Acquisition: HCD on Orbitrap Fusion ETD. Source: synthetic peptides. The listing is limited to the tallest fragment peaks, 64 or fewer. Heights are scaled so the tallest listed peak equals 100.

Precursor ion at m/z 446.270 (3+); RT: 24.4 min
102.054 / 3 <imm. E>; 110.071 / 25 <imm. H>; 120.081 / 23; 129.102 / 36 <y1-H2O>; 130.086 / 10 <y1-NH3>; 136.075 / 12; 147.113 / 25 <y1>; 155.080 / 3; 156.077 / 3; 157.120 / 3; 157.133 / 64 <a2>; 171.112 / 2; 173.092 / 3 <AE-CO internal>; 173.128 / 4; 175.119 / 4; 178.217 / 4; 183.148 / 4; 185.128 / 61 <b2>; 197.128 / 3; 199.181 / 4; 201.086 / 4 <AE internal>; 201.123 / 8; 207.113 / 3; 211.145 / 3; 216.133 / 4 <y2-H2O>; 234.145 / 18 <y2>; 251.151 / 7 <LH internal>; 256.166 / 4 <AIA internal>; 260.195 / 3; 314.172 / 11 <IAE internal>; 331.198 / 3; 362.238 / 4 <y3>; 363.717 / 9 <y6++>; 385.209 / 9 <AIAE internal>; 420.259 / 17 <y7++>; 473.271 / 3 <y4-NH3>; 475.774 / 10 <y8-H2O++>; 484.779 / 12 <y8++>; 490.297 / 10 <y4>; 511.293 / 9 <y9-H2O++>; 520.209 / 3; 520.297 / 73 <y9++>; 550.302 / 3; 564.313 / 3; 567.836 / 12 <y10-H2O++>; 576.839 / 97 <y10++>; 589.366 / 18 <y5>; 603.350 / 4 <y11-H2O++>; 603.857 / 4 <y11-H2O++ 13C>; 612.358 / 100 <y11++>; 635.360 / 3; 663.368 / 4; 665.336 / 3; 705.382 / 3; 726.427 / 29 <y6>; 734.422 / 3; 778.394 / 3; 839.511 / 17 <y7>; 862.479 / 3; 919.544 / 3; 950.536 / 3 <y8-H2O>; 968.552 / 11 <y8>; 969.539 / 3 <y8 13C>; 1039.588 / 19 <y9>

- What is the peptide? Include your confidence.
  IAIAELHVQKSK
Est. probability: 99%

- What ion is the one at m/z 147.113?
  The peak at m/z 147.113 belongs to y1, i.e. the last residue (K), charge 1+.

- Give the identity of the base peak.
  The ion at m/z 612.358 is y11++, corresponding to the last 11 residues (AIAELHVQKSK), charge 2+.

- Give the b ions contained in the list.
  b2.

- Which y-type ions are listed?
  y1, y2, y3, y4, y5, y6, y7, y8, y9, y10 and y11.